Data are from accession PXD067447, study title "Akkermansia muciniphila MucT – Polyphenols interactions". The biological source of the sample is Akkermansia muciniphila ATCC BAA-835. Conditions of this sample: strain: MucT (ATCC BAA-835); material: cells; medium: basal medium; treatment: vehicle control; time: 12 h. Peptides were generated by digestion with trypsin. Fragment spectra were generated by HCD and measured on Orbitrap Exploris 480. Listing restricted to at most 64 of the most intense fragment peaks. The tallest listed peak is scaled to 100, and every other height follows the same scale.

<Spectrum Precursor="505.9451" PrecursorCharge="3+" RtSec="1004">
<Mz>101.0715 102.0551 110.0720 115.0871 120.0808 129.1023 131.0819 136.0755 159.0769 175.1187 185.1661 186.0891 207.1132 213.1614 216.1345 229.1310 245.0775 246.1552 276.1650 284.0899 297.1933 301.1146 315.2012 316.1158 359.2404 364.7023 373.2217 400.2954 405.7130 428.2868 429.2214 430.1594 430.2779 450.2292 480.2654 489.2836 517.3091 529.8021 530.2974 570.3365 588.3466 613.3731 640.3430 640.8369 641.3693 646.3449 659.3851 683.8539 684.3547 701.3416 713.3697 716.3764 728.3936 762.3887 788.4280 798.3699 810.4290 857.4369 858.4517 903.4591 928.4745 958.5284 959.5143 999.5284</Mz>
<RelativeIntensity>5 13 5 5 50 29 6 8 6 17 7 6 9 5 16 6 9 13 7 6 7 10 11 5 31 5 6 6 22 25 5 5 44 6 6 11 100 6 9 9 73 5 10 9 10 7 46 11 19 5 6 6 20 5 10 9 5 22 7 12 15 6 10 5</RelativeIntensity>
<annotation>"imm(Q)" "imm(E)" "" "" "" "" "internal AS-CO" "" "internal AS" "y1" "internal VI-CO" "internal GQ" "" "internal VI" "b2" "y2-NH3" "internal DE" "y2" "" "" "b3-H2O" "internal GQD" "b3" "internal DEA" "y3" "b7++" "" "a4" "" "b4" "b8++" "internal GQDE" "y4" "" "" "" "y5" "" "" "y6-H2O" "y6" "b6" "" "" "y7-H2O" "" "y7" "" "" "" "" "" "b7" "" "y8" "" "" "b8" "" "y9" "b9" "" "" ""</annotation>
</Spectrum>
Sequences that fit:
#1 SKVIGQDEAASAIAR | almost certain, 99%
PTMs: none
Chemical formula: C63H110N20O23
Monoisotopic mass: 1514.8053 Da
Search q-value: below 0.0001
Protein's organism: Akkermansia muciniphila
Neutral mass: 1514.813 Da
Residues whose order the peaks leave open: S1-K2, G5-Q6